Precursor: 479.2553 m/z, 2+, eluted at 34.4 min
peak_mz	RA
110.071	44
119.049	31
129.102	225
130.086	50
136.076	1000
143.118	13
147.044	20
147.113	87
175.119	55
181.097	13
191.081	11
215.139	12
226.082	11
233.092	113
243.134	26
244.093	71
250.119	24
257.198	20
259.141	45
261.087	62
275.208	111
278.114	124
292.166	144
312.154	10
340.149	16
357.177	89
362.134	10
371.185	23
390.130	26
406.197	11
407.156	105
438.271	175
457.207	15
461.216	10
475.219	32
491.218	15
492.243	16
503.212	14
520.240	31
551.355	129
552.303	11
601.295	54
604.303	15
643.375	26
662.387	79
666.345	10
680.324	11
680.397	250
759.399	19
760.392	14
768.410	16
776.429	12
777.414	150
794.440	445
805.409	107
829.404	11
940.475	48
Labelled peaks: y(1)-H2O = 129.102, y(1)-NH3 = 130.086, imm. Y = 136.076, y(1) = 147.113, int(EI-CO) = 215.139, int(NE-H2O) = 226.082, int(EI) = 243.134, int(NE) = 244.093, a(2) = 250.119, y(2)-H2O = 257.198, b(2)-NH3 = 261.087, y(2) = 275.208, b(2) = 278.114, int(YK) = 292.166, int(NEI) = 357.177, b(3)-NH3 = 390.130, int(EIY) = 406.197, b(3) = 407.156, y(3) = 438.271, a(4) = 492.243, b(4)-NH3 = 503.212, b(4) = 520.240, y(4) = 551.355, y(5)-H2O = 662.387, y(5) = 680.397, y(6)-H2O = 776.429, y(6)-NH3 = 777.414, y(6) = 794.440
Candidate sequences:
1. YNEIYKK (confidence 0.99)
Elemental formula: C45H68N10O13; Monoisotopic mass: 956.4967 Da; Error: -0.7 ppm; Explained intensity: 81%; Backbone bonds with an ion: 6 of 6; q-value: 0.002

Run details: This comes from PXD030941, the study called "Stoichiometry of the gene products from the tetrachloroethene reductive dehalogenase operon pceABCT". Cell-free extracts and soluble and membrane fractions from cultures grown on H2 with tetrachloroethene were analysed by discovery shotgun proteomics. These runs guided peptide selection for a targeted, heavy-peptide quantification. Cleavage enzyme: trypsin. Spectrometer: Orbitrap Exploris 480.